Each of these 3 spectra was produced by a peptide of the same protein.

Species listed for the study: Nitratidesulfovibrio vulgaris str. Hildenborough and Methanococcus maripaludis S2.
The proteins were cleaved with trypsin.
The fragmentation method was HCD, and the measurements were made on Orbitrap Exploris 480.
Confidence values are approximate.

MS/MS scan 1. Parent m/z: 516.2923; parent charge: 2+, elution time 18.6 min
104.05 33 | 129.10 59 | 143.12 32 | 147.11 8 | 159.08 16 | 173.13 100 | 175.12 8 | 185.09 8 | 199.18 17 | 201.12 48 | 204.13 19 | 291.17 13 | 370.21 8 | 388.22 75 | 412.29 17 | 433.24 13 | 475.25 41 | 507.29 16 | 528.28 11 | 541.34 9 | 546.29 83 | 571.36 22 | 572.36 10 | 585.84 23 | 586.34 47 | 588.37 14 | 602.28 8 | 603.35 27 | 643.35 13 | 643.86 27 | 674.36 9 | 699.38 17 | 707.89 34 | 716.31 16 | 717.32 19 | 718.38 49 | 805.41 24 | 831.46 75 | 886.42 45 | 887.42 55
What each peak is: 173.13 -> a2 | 831.46 -> y8 | 129.10 -> y1-H2O | 718.38 -> y7 | 201.12 -> b2 | 603.35 -> y6 | 507.29 -> p-H2O(2+) | 433.24 -> y4 | 370.21 -> GLAQ internal | 147.11 -> y1
ID: TVIDGLAQSK
Confidence in the match: very high
Probable co-eluting peptide: GIKIEDDDIASPSGK [z=3] - 204.13 -> y2 | 291.17 -> y3 | 388.22 -> y4 | 412.29 -> b4 | 541.34 -> b5 | 546.29 -> y6 | 886.42 -> b8

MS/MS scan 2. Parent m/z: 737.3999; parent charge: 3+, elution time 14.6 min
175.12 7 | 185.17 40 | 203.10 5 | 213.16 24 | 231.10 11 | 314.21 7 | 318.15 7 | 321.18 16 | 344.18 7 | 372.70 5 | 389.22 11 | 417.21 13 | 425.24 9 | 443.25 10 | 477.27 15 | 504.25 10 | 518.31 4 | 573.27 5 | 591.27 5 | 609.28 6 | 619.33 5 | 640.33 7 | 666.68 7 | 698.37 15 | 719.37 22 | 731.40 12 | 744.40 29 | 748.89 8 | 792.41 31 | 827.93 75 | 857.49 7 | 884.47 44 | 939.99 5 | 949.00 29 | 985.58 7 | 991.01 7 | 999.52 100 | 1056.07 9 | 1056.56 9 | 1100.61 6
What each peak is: 999.52 -> y18(2+) | 827.93 -> y15(2+) | 884.47 -> y16(2+) | 185.17 -> a2 | 792.41 -> y14(2+) | 744.40 -> y6 | 949.00 -> y17(2+) | 213.16 -> b2 | 698.37 -> y12(2+) | 731.40 -> p-H2O(3+) | 231.10 -> TE internal | 443.25 -> b4 | 425.24 -> b4-H2O | 1056.07 -> y19(2+) | 748.89 -> y13(2+) | 857.49 -> y7 | 344.18 -> LTE internal | 314.21 -> b3 | 985.58 -> y8 | 666.68 -> y18(3+) | 175.12 -> y1 | 991.01 -> y18-NH3(2+) | 1100.61 -> y9 | 372.70 -> y6(2+) | 619.33 -> y10(2+) | 939.99 -> y17-H2O(2+) | 203.10 -> TE-CO internal | 518.31 -> y4
ID: VLTEIASTSAHDKLPESQKR
Confidence in the match: very high

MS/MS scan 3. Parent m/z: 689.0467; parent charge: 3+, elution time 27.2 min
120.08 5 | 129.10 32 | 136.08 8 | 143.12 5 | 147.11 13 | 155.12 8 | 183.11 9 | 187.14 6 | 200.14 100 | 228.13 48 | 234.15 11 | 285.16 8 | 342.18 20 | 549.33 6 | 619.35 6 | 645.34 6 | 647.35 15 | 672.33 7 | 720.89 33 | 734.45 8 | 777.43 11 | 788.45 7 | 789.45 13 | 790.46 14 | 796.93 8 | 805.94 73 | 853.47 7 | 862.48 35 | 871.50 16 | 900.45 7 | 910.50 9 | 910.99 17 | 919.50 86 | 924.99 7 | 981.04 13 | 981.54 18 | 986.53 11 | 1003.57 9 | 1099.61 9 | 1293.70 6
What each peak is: 200.14 -> a2 | 919.50 -> y17(2+) | 805.94 -> y15(2+) | 228.13 -> b2 | 862.48 -> y16(2+) | 720.89 -> y13(2+) | 129.10 -> y1-H2O | 342.18 -> b3 | 910.99 -> y17-NH3(2+) | 871.50 -> y8 | 647.35 -> y12(2+) | 147.11 -> y1 | 986.53 -> y9 | 234.15 -> y2 | 777.43 -> y14(2+) | 910.50 -> y17-H2O(2+) | 1099.61 -> y10 | 285.16 -> NLG internal | 796.93 -> y15-H2O(2+) | 734.45 -> y7 | 1293.70 -> y12 | 549.33 -> y5 | 120.08 -> imm(F)
ID: NINLGIFGHIDHGKTTLSK
Confidence in the match: very high

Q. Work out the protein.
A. Selenocysteine-specific elongation factor (selB, Q6LXL4, Methanococcus maripaludis).

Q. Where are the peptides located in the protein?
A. NINLGIFGHIDHGKTTLSK (5-23), VLTEIASTSAHDKLPESQKR (24-43), TVIDGLAQSK (404-413).

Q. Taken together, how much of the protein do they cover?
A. The peptides include 49 of the 468 residues of the protein (10%).